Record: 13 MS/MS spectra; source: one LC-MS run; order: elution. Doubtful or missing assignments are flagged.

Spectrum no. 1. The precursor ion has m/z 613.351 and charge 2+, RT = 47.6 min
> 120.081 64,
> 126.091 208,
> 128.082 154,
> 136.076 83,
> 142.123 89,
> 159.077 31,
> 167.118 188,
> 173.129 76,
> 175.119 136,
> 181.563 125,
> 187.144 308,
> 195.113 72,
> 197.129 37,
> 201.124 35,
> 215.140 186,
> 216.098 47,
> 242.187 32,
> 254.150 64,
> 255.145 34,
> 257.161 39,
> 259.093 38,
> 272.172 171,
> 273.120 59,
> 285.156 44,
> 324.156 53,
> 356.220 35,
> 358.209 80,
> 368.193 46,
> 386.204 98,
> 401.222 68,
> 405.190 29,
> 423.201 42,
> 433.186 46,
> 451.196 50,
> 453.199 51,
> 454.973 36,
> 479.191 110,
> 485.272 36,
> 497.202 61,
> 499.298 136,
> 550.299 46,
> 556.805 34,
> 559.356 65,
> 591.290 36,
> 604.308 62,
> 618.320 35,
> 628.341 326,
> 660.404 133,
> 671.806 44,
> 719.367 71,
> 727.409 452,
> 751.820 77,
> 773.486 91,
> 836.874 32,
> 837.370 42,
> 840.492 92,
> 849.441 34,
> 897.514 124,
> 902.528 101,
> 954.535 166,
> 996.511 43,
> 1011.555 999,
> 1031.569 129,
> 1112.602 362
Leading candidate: unidentified
Precursor neutral mass: 1224.687 Da

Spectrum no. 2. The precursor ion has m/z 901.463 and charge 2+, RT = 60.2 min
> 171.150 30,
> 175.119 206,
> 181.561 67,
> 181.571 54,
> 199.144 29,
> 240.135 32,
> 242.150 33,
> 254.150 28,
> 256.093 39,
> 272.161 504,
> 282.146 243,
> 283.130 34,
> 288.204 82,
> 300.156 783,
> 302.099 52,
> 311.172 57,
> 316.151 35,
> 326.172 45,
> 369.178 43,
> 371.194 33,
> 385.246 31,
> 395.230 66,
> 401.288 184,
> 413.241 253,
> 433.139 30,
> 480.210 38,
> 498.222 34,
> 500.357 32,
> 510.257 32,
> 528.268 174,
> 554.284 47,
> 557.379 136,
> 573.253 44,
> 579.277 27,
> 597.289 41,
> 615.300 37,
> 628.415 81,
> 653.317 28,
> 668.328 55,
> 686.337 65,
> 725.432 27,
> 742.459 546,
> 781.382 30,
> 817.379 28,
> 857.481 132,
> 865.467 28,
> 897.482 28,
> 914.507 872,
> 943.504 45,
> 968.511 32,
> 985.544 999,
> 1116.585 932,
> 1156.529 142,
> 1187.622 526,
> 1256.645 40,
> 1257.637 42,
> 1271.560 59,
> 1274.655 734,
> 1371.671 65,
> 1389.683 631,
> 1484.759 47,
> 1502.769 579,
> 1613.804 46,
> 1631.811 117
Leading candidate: K[Acetyl]ELDSAMAGDNAGVLLR
How sure: 99%
Runners-up: n/a
PTMs: acetylation on K1
Chemical formula: C75H128N22O27S
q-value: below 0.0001
Precursor neutral mass: 1800.911 Da
Peaks accounted for:
y1+: 175.119
a2+: 272.161
b2-H2O+: 282.146
b2-NH3+: 283.130
y2+: 288.204
b2+: 300.156
int(LDS): 316.151
a3+: 385.246
b3-H2O+: 395.230
y3+: 401.288
b3+: 413.241
y4+: 500.357
b4-H2O+: 510.257
b4+: 528.268
y5+: 557.379
b5-H2O+: 597.289
b5+: 615.300
y6+: 628.415
b6-H2O+: 668.328
b6+: 686.337
y7-NH3+: 725.432
y7+: 742.459
b7+: 817.379
y8+: 857.481
y9-NH3+: 897.482
y9+: 914.507
y10-NH3+: 968.511
y10+: 985.544
y11+: 1116.585
y12+: 1187.622
y13-H2O+: 1256.645
y13-NH3+: 1257.637
y13+: 1274.655
y14-H2O+: 1371.671
y14+: 1389.683
y15-H2O+: 1484.759
y15+: 1502.769
y16-H2O+: 1613.804
y16+: 1631.811

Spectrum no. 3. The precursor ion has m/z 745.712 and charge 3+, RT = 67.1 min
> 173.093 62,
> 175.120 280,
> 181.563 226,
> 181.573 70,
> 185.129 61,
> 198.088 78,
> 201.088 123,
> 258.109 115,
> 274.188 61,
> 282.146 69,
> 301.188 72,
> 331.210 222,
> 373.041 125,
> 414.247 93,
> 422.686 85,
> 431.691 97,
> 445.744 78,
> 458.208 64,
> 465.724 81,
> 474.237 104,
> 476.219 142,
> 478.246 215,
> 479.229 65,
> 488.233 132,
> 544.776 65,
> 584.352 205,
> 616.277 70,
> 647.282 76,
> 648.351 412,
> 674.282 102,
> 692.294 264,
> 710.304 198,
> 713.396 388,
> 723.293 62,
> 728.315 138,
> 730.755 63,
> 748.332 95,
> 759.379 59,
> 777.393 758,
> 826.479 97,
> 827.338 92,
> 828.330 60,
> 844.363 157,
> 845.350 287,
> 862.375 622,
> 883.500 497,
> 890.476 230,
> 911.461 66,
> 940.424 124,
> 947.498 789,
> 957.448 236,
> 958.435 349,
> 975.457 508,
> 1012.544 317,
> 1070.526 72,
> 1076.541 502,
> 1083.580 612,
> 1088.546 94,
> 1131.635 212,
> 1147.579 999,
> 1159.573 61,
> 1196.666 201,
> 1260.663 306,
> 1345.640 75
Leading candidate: GTGLM[Oxidation]SANNIIAEGIEK[Acetyl]M[Oxidation]GVR
How sure: 99%
Runners-up: n/a
PTMs: oxidation on M5, acetylation on K17 and oxidation on M18
Chemical formula: C92H159N27O33S2
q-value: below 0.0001
Precursor neutral mass: 2234.114 Da
Peaks accounted for:
int(AE-CO): 173.093
y1+: 175.120
int(IA): 185.129
b3-H2O+: 198.088
int(AE): 201.088
int(AEG): 258.109
y2+: 274.188
y3+: 331.210
y4-CH4SO+: 414.247
y7++: 445.744
b5-H2O+: 458.208
int(K[Acetyl]M[Oxidation]GV): 474.237
b5+: 476.219
y4+: 478.246
y5-CH4SO+: 584.352
b7-H2O+: 616.277
y5+: 648.351
y6-CH4SO+: 713.396
b8+: 748.332
y6-H2O+: 759.379
y6+: 777.393
y7-CH4SO+: 826.479
b9-H2O+: 844.363
b9-NH3+: 845.350
b9+: 862.375
y8-CH4SO+: 883.500
y7+: 890.476
b10-CH4SO+: 911.461
y8+: 947.498
b10-H2O+: 957.448
b10-NH3+: 958.435
b10+: 975.457
y9-CH4SO+: 1012.544
b11-H2O+: 1070.526
y9+: 1076.541
y10-CH4SO+: 1083.580
b11+: 1088.546
y10+: 1147.579
b12+: 1159.573
y11-CH4SO+: 1196.666
y11+: 1260.663
b14+: 1345.640

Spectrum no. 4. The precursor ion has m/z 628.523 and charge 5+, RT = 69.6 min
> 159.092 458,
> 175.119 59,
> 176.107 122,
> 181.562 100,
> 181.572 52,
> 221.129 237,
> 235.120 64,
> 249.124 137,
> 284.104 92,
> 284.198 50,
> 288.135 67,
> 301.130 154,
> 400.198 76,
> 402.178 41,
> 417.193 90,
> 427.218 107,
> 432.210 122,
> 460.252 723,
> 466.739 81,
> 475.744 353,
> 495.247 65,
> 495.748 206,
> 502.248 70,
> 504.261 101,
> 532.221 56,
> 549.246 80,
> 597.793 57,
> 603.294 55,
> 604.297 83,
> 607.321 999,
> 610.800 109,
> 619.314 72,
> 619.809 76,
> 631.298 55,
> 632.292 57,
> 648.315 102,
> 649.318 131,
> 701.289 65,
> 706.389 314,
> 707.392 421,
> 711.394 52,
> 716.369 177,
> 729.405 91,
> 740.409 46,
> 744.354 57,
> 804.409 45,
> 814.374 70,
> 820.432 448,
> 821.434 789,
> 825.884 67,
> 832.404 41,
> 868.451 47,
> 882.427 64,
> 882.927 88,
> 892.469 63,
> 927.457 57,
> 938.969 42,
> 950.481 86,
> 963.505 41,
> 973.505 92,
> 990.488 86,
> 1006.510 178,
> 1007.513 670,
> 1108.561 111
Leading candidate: LNRPFTYAEK[Acetyl]ILYGHLDDPHGQDIQR
How sure: 90%
Runners-up: n/a
PTMs: acetylation on K10
Chemical formula: C141H212N40O42
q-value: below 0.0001
Precursor neutral mass: 3137.579 Da
Peaks accounted for:
y1+: 175.119
y7++: 427.218
y8-H2O++: 466.739
y8++: 475.744
b6-H2O+: 711.394
y6+: 716.369
b6+: 729.405
y13++: 744.354
y14++: 825.884
y15++: 882.427
y15++ isotope: 882.927
b7+: 892.469
y16++: 938.969
y8+: 950.481
b8+: 963.505

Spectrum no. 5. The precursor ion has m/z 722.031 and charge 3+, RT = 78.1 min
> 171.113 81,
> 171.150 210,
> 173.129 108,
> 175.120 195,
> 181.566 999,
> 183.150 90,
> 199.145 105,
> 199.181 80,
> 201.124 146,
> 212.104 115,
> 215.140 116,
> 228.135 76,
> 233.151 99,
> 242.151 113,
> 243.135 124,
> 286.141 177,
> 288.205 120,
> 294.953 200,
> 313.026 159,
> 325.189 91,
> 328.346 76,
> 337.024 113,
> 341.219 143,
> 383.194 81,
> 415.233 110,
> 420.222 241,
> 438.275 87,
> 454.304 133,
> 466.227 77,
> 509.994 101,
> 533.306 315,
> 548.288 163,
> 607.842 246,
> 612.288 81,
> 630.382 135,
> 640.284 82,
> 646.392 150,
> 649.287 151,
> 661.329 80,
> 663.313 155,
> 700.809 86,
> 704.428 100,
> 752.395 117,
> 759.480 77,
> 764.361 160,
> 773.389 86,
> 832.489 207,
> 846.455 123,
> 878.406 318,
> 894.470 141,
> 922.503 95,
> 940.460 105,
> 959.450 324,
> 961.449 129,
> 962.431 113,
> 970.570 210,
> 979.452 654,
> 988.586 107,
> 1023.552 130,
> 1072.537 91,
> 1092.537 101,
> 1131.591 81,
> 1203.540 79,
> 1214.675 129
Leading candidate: VVEGSK[Acetyl]MADLLTNTDMEIR
How sure: 98%
Runners-up: n/a
PTMs: acetylation on K6
Chemical formula: C90H154N24O33S2
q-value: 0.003
Precursor neutral mass: 2163.071 Da
Peaks accounted for:
a2+: 171.150
y1+: 175.120
b2+: 199.145
int(VEG): 286.141
y2+: 288.205
y4+: 548.288
y5+: 663.313
y6+: 764.361
b7+: 773.389
y7+: 878.406
b9+: 959.450
y8-H2O+: 961.449
y8-NH3+: 962.431
y8+: 979.452
b10+: 1072.537
y9+: 1092.537

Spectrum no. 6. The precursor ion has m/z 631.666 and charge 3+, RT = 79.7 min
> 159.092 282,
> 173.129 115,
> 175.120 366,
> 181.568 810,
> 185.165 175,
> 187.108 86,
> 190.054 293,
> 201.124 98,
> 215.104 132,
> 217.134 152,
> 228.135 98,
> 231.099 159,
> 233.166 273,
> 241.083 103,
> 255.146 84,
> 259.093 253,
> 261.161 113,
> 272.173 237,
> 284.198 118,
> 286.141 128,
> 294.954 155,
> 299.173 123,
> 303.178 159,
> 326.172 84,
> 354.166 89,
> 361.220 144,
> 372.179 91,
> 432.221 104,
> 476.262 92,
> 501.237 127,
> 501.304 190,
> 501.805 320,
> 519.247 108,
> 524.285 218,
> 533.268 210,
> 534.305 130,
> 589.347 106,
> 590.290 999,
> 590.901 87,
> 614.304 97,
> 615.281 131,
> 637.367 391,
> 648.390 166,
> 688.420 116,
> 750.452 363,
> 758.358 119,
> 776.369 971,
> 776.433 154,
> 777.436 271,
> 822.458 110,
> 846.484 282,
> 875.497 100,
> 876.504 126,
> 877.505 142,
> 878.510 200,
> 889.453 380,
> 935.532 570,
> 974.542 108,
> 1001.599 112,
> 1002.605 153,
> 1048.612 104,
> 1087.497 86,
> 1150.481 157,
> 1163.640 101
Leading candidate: EEIFITTK[Acetyl]LWGTEQR
How sure: 99%
Runners-up: n/a
PTMs: acetylation on K8
Chemical formula: C86H133N21O27
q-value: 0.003
Precursor neutral mass: 1891.976 Da
Peaks accounted for:
immonium W: 159.092
y1+: 175.120
a2+: 231.099
b2-H2O+: 241.083
b2+: 259.093
y2+: 303.178
b3-H2O+: 354.166
b3+: 372.179
y3+: 432.221
b4-H2O+: 501.237
b4+: 519.247
y4+: 533.268
y5+: 590.290
y6-H2O+: 758.358
y6+: 776.369
y7+: 889.453

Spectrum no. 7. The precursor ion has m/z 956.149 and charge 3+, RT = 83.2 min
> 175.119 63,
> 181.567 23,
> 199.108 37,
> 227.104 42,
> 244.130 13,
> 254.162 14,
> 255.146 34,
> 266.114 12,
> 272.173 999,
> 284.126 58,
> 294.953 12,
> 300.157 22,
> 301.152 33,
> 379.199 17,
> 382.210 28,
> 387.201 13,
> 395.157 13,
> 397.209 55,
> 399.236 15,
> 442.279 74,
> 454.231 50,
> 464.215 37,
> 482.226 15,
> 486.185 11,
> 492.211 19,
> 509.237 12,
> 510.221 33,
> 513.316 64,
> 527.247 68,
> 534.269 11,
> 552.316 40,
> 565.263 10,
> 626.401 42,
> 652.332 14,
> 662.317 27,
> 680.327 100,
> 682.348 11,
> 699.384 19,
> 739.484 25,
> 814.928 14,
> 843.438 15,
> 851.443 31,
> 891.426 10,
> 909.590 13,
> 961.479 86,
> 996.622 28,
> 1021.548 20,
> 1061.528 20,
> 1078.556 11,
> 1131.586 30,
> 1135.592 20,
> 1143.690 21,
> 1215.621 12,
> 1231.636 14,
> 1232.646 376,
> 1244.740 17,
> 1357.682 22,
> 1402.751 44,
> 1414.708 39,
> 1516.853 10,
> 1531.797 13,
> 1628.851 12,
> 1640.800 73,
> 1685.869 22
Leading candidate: STAPSGEDSFGNTVSNATFSK[Acetyl]LIAPGLR
How sure: 90%
Runners-up: n/a
PTMs: acetylation on K21
Chemical formula: C124H196N34O44
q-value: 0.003
Precursor neutral mass: 2865.425 Da
Peaks accounted for:
y1+: 175.119
y4+: 442.279
y5+: 513.316
y6+: 626.401
y7+: 739.484
y8+: 909.590
y9+: 996.622
y10+: 1143.690
y11+: 1244.740
y14+: 1516.853

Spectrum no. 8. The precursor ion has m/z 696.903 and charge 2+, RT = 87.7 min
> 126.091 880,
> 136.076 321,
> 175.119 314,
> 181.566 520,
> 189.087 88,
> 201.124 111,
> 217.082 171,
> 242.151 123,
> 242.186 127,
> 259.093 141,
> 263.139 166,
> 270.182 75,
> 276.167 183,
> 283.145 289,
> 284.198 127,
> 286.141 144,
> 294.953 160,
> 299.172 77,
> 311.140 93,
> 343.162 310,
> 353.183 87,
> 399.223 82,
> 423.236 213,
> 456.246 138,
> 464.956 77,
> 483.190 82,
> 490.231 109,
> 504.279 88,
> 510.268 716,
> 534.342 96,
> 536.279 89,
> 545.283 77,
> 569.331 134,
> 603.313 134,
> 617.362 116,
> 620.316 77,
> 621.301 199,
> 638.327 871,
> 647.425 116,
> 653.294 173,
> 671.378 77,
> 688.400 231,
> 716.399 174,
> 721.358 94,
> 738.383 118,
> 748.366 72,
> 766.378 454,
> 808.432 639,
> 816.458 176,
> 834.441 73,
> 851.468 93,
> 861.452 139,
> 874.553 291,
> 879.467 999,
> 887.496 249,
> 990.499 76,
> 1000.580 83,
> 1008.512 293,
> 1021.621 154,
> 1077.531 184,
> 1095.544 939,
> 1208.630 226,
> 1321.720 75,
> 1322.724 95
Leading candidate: EELFGK[Acetyl]IVIFR
How sure: 75%
Runners-up: another sequence or form (25%)
Precursor neutral mass: 1391.791 Da
Peaks accounted for:
immonium K(ac)-NH3: 126.091
y1+: 175.119
b2+: 259.093
y4+: 534.342
y5+: 647.425
y7+: 874.553
y8+: 1021.621

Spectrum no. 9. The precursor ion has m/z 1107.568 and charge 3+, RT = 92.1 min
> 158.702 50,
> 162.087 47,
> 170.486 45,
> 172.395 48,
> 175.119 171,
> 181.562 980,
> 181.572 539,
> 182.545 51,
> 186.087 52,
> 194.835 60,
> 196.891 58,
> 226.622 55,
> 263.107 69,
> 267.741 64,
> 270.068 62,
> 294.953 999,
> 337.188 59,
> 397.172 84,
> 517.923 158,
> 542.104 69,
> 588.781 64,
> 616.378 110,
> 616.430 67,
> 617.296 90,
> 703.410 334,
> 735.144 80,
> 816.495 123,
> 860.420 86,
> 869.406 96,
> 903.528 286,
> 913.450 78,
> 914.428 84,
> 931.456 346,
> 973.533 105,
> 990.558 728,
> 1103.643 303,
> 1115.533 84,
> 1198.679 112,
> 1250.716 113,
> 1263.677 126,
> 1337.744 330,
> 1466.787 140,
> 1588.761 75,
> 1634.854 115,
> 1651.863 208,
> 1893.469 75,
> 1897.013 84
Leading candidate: LLDSM[Oxidation]K[Acetyl]NAPSPDVGSVGQESFLSSISNTLIR
How sure: 85%
Runners-up: another sequence or form (15%)
PTMs: oxidation on M5 and acetylation on K6
Chemical formula: C142H234N38O51S
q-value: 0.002
Precursor neutral mass: 3319.682 Da
Peaks accounted for:
y1+: 175.119
int(NA): 186.087
int(PSPD): 397.172
y5+: 616.378
y6+: 703.410
y7+: 816.495
b7+: 860.420
y8+: 903.528
b8-H2O+: 913.450
b8-NH3+: 914.428
b8+: 931.456
y9-NH3+: 973.533
y9+: 990.558
y10+: 1103.643
b10+: 1115.533
y11+: 1250.716
y12+: 1337.744
y13+: 1466.787
y15-NH3+: 1634.854
y15+: 1651.863

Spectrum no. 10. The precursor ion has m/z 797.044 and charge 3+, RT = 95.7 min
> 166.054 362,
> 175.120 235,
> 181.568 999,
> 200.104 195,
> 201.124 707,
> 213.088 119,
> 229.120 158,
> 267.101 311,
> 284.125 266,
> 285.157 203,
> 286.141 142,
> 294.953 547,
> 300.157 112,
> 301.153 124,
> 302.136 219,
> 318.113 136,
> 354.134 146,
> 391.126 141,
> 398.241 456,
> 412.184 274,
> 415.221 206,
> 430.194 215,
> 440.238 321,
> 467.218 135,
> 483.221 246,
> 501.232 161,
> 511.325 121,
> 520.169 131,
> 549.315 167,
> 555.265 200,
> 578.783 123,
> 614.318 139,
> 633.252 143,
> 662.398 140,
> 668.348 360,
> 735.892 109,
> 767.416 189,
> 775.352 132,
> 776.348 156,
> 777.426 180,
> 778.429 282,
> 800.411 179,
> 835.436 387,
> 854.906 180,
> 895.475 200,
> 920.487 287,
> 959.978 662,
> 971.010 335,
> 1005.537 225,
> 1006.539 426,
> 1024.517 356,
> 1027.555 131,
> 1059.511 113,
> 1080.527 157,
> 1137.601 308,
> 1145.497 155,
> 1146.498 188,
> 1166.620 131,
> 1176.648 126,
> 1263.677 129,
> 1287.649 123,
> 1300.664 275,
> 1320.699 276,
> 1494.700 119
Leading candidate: DIGGSSSTTDFTNEIINK[Acetyl]LSTM[Oxidation]
How sure: 90%
Runners-up: n/a
PTMs: acetylation on K18 and oxidation on M22
Chemical formula: C99H161N25O41S
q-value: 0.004
Precursor neutral mass: 2388.110 Da
Peaks accounted for:
y1+: 166.054
a2+: 201.124
b2+: 229.120
y2+: 267.101
b3+: 286.141
y3+: 354.134
b5-H2O+: 412.184
b5+: 430.194
y4+: 467.218

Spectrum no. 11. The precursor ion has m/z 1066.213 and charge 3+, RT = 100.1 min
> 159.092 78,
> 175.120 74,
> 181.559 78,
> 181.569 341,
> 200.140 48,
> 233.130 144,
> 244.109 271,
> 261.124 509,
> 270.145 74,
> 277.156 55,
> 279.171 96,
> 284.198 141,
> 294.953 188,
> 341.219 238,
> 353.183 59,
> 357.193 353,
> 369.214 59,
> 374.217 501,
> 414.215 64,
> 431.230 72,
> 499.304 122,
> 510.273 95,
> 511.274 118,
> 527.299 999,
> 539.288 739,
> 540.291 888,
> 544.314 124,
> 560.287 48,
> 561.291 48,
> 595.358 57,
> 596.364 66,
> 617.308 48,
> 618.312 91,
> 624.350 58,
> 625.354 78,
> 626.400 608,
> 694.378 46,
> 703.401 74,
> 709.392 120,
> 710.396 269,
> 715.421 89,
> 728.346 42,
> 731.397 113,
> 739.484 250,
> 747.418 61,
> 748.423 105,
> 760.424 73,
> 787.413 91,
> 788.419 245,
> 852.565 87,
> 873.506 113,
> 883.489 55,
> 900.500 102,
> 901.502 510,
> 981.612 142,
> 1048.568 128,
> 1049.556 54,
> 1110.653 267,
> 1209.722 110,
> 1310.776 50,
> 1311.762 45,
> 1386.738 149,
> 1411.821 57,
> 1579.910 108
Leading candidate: IFNTDDTFTTLSC[Carbamidomethyl]TPATTVEEIIPALK[Acetyl]R
How sure: 90%
Runners-up: n/a
PTMs: carbamidomethylation on C13 and acetylation on K27
Chemical formula: C141H226N34O48S
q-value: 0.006
Precursor neutral mass: 3195.617 Da
Peaks accounted for:
y1+: 175.120
b3-H2O+: 357.193
y10-H2O++: 596.364
y5+: 626.400
y6+: 739.484
y7+: 852.565
y8+: 981.612
y9+: 1110.653
y10+: 1209.722
y11+: 1310.776
y12+: 1411.821
y14+: 1579.910

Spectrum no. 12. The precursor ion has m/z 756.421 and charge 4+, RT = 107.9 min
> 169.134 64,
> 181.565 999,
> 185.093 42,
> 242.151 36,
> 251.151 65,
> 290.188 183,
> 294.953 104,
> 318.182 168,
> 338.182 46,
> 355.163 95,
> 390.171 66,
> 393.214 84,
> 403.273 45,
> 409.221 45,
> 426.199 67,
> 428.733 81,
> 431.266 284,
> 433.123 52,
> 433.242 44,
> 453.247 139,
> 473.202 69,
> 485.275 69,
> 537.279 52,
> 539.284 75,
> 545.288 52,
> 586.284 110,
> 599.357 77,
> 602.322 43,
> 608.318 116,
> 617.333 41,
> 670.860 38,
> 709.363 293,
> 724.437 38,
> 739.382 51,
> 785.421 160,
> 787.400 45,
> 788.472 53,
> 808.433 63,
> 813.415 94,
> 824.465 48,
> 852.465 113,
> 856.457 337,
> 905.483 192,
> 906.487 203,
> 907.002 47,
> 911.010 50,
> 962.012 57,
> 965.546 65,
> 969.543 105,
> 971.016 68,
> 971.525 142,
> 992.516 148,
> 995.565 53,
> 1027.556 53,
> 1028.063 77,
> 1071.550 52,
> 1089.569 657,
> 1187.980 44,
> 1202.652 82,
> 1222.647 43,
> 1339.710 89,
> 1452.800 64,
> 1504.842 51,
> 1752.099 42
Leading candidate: K[Acetyl]FLPAADALLEM[Oxidation]IVLHLPSPVTAQAYR
How sure: 90%
Runners-up: [Acetyl]-KFLPAADALLEM[Oxidation]IVLHLPSPVTAQAYR (10%)
The doubt is over which residue is modified.
PTMs: acetylation on K1 and oxidation on M12
Chemical formula: C140H224N34O38S
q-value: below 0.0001
Precursor neutral mass: 3021.655 Da
Peaks accounted for (first sequence):
int(PS): 185.093
int(LH): 251.151
a2+: 290.188
b2+: 318.182
y2+: 338.182
int(PAAD): 355.163
int(LEM[Oxidation]): 390.171
b7++: 393.214
a3+: 403.273
y3+: 409.221
int(PAADA): 426.199
b8++: 428.733
b3+: 431.266
y8++: 453.247
b9++: 485.275
y4+: 537.279
int(PAADAL): 539.284
y10++: 545.288
b5+: 599.357
y5+: 608.318
y6+: 709.363
b7+: 785.421
y7+: 808.433
y15-NH3++: 824.465
b8+: 856.457
y8+: 905.483
y8+ isotope: 906.487
b16++: 911.010
y17-H2O++: 962.012
b9+: 969.543
y17++: 971.016
y17++ isotope: 971.525
y9+: 992.516
y18-CH4SO++: 995.565
y18++: 1027.556
y18++ isotope: 1028.063
y10-H2O+: 1071.550
y10+: 1089.569
y11+: 1202.652
y12+: 1339.710
y13+: 1452.800

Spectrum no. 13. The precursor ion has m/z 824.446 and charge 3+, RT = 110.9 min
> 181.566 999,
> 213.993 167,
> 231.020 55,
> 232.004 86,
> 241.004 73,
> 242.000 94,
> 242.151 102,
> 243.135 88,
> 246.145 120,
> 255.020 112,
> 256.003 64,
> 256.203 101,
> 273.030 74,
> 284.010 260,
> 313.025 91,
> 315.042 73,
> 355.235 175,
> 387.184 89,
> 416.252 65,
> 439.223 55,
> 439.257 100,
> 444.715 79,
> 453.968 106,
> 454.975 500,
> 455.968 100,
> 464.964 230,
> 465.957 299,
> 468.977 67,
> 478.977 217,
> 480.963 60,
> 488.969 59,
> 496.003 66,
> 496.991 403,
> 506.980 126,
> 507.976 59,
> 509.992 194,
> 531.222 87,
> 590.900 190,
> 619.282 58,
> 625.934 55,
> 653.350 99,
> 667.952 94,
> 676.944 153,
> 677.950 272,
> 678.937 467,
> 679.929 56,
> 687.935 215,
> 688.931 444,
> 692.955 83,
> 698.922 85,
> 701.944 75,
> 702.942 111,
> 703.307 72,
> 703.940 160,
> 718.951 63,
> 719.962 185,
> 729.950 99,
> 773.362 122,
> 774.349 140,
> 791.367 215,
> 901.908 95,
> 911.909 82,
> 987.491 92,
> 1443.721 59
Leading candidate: QFSNAATAPVIEVDIDSLLAK[Acetyl]LN
How sure: 90%
Runners-up: n/a
PTMs: acetylation on K21
Chemical formula: C110H179N27O37
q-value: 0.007
Precursor neutral mass: 2470.316 Da
Peaks accounted for:
y2+: 246.145
y3+: 416.252
b5-NH3+: 531.222
b6+: 619.282
b7-NH3+: 703.307
b8-H2O+: 773.362
b8-NH3+: 774.349
b8+: 791.367
b10+: 987.491
b14+: 1443.721

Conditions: Sample: Saccharomyces cerevisiae. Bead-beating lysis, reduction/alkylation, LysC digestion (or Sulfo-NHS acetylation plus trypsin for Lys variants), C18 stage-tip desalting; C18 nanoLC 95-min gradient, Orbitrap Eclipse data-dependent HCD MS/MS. For digestion, trypsin was used. The instrument in this experiment was Orbitrap Eclipse; ions were fragmented by HCD.